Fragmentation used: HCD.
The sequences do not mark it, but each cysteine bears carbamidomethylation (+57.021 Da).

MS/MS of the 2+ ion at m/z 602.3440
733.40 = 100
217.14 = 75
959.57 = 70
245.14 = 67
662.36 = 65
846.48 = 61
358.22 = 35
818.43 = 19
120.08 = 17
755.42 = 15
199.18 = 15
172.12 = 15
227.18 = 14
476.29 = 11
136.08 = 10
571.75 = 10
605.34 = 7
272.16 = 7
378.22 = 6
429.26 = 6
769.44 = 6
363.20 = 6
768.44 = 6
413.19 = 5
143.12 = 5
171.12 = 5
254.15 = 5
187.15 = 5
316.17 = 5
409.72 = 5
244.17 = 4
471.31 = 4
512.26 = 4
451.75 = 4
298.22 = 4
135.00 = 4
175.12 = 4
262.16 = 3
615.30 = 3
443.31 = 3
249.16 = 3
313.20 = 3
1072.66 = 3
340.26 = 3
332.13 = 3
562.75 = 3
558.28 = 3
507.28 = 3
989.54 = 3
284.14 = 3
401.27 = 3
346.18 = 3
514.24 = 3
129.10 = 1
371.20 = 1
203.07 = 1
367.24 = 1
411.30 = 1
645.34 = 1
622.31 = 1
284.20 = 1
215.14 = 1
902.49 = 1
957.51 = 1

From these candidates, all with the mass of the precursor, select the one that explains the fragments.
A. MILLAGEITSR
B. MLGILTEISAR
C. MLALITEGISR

MILLAGEITSR, choice A. Looking at matched b and y ions, we get 12 for A, 4 for B and 8 for C.

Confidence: confident
Matched peaks:
m/z 175.12: y1
m/z 187.15: int(IT-CO)
m/z 199.18: int(IL-CO)
m/z 215.14: int(IT)
m/z 217.14: a2
m/z 227.18: int(IL)
m/z 245.14: b2
m/z 262.16: y2
m/z 298.22: int(LLA)
m/z 340.26: int(ILL)
m/z 346.18: y3-NH3
m/z 358.22: b3
m/z 363.20: y3
m/z 371.20: int(LAGE)
m/z 411.30: int(ILLA)
m/z 443.31: a4
m/z 471.31: b4
m/z 476.29: y4
m/z 605.34: y5
m/z 662.36: y6
m/z 733.40: y7
m/z 846.48: y8
m/z 959.57: y9
m/z 1072.66: y10